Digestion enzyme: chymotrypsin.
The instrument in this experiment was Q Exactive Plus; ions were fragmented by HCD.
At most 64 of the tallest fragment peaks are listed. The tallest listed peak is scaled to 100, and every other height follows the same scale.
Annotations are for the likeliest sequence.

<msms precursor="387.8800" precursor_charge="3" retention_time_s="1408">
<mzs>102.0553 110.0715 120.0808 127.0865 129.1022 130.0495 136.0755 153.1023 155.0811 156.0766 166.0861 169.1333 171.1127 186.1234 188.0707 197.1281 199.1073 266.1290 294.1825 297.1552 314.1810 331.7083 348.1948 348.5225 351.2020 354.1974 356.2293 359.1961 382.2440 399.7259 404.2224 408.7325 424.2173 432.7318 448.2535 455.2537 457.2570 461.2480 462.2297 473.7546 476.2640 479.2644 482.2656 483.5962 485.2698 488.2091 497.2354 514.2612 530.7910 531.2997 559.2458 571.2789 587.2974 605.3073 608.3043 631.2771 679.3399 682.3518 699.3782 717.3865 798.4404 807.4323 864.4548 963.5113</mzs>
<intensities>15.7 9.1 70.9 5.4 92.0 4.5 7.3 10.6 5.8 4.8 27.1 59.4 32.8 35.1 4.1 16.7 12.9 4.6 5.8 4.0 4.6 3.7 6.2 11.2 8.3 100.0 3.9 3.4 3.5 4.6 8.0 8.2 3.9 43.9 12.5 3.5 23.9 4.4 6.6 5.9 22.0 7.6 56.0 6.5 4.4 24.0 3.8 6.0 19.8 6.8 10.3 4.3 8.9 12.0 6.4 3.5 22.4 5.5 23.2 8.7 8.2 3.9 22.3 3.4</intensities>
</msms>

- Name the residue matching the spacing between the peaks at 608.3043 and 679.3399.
  Delta = 71.0356; match: alanine (A) (residue mass 71.0371).

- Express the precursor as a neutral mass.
  It is 1160.618 Da, since (m/z − 1.00728) × 3 gives that value.

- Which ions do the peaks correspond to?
  y1 +F	166.0861
y2 +K	294.1825
y3 +G	351.2020
y4 +Q	479.2644
y5 +E	608.3043
y6 +A	679.3399
y7 +K	807.4323
y7++	404.2224
y8 +G	864.4548
y8++	432.7318
y9++ +V	482.2656
y10++ +P	530.7910
y10+++	354.1974
b2 +TP	199.1073
y4-H2O	461.2480
y4-NH3	462.2297
y8-NH3++	424.2173
y9-NH3++	473.7546
a2	171.1127
internal-QGK	314.1810
internal-VGKA	356.2293
internal-PVGK	382.2440
immonium E	102.0553
immonium F	120.0808

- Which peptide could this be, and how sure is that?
  TPVGKAEQGKF
Assignment confidence: very high